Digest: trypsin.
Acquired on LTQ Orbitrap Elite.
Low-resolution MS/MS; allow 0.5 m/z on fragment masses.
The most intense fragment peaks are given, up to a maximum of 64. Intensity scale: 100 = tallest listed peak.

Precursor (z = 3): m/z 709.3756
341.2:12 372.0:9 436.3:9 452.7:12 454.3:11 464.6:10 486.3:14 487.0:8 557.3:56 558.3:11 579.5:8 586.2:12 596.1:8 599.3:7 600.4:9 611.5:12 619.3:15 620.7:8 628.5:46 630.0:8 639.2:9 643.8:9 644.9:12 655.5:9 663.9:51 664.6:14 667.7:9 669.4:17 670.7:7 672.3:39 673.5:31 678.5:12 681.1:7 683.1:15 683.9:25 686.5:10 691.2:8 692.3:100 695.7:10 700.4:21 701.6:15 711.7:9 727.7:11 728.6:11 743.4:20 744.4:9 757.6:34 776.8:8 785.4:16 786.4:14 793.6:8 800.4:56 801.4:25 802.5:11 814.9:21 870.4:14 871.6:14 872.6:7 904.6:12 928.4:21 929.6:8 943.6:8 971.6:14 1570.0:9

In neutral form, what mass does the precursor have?
2125.105 Da, which is the difference m/z − 1.00728 multiplied by 3.

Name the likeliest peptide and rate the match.
LVQLSSELTGGLGAGADPEVGR
Estimated confidence: 99%

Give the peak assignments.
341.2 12 b3
372.0 9 unknown
436.3 9 b4-H2O or y9++
452.7 12 unknown
454.3 11 b4
464.6 10 unknown
486.3 14 unknown
487.0 8 unknown
557.3 56 y5
558.3 11 y5 isotope
579.5 8 unknown
586.2 12 unknown
596.1 8 unknown
599.3 7 unknown
600.4 9 unknown
611.5 12 unknown
619.3 15 unknown
620.7 8 y14-NH3++
628.5 46 b6 or b13++
630.0 8 unknown
639.2 9 unknown
643.8 9 unknown
644.9 12 unknown
655.5 9 unknown
663.9 51 b14++
664.6 14 unknown
667.7 9 unknown
669.4 17 unknown
670.7 7 unknown
672.3 39 y6
673.5 31 unknown
678.5 12 unknown
681.1 7 unknown
683.1 15 unknown
683.9 25 unknown
686.5 10 unknown
691.2 8 unknown
692.3 100 b15++
695.7 10 unknown
700.4 21 unknown
701.6 15 unknown
711.7 9 unknown
727.7 11 unknown
728.6 11 unknown
743.4 20 y7
744.4 9 y7 isotope
757.6 34 b7
776.8 8 unknown
785.4 16 b17++
786.4 14 unknown
793.6 8 y17++
800.4 56 y8
801.4 25 y8 isotope
802.5 11 unknown
814.9 21 unknown
870.4 14 b8
871.6 14 unknown
872.6 7 unknown
904.6 12 unknown
928.4 21 y10
929.6 8 y10 isotope
943.6 8 a9
971.6 14 b9
1570.0 9 b17

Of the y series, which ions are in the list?
y5, y6, y7, y8, y10 and y17.